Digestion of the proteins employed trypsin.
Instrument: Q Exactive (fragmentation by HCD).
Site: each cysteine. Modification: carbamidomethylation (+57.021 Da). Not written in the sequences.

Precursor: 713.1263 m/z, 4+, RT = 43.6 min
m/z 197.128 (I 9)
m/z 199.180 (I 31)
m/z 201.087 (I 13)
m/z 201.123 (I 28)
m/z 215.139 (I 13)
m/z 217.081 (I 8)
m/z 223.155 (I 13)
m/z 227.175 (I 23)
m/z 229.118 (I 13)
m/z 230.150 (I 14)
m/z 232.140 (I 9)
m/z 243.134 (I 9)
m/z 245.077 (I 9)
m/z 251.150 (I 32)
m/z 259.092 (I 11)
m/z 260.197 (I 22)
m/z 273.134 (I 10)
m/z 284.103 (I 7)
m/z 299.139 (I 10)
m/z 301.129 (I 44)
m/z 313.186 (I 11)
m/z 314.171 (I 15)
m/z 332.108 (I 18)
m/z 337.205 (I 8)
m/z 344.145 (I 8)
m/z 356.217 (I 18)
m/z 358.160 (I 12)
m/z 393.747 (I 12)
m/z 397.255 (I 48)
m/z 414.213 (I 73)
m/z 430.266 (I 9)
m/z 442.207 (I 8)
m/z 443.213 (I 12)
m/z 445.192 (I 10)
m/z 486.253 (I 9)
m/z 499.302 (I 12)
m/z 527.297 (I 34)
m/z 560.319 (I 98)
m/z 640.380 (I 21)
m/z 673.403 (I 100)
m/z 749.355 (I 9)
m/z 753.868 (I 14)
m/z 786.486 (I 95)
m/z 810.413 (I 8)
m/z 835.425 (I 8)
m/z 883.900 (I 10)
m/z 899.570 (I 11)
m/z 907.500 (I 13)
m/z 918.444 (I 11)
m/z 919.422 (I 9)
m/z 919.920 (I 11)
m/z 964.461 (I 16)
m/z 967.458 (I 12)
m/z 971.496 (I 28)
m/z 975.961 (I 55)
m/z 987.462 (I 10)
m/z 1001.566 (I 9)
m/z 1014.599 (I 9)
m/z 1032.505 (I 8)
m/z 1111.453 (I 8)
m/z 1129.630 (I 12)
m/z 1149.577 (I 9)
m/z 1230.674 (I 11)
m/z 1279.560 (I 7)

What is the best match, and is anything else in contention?
1. LAEETKYEGKIEDLTDDILIYHLK: 99%

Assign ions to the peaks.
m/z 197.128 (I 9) internal LT-18
m/z 199.180 (I 31) internal IL-28
m/z 201.087 (I 13) internal AE
m/z 201.123 (I 28) internal DL-28
m/z 215.139 (I 13) internal LT
m/z 217.081 (I 8) internal TD
m/z 223.155 (I 13) internal HL-28
m/z 227.175 (I 23) internal IL
m/z 229.118 (I 13) internal DL
m/z 230.150 (I 14) internal TK
m/z 232.140 (I 9) unassigned
m/z 243.134 (I 9) internal IE
m/z 245.077 (I 9) internal ED
m/z 251.150 (I 32) internal HL
m/z 259.092 (I 11) internal EE
m/z 260.197 (I 22) y2
m/z 273.134 (I 10) internal YH-28
m/z 284.103 (I 7) unassigned
m/z 299.139 (I 10) unassigned
m/z 301.129 (I 44) internal YH
m/z 313.186 (I 11) unassigned
m/z 314.171 (I 15) b3
m/z 332.108 (I 18) internal TDD
m/z 337.205 (I 8) y5(2+)
m/z 344.145 (I 8) internal DDI
m/z 356.217 (I 18) unassigned
m/z 358.160 (I 12) internal IED
m/z 393.747 (I 12) y6(2+)
m/z 397.255 (I 48) y3
m/z 414.213 (I 73) internal IYH
m/z 430.266 (I 9) unassigned
m/z 442.207 (I 8) unassigned
m/z 443.213 (I 12) b4
m/z 445.192 (I 10) internal DLTD
m/z 486.253 (I 9) internal KIED
m/z 499.302 (I 12) unassigned
m/z 527.297 (I 34) internal LIYH
m/z 560.319 (I 98) y4
m/z 640.380 (I 21) unassigned
m/z 673.403 (I 100) y5
m/z 749.355 (I 9) unassigned
m/z 753.868 (I 14) b13(2+)
m/z 786.486 (I 95) y6
m/z 810.413 (I 8) b14(2+)
m/z 835.425 (I 8) b7
m/z 883.900 (I 10) unassigned
m/z 899.570 (I 11) y7
m/z 907.500 (I 13) unassigned
m/z 918.444 (I 11) b16(2+)
m/z 919.422 (I 9) unassigned
m/z 919.920 (I 11) unassigned
m/z 964.461 (I 16) b8
m/z 967.458 (I 12) unassigned
m/z 971.496 (I 28) unassigned
m/z 975.961 (I 55) b17(2+)
m/z 987.462 (I 10) unassigned
m/z 1001.566 (I 9) unassigned
m/z 1014.599 (I 9) y8
m/z 1032.505 (I 8) b18(2+)
m/z 1111.453 (I 8) unassigned
m/z 1129.630 (I 12) y9
m/z 1149.577 (I 9) b10
m/z 1230.674 (I 11) y10
m/z 1279.560 (I 7) unassigned

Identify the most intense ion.
m/z 673.403 is due to y5, that is, the last 5 residues (IYHLK), charge 1+.

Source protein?
Protein YihD (VSAL_I0047, B6ENZ7), residues 32 to 55.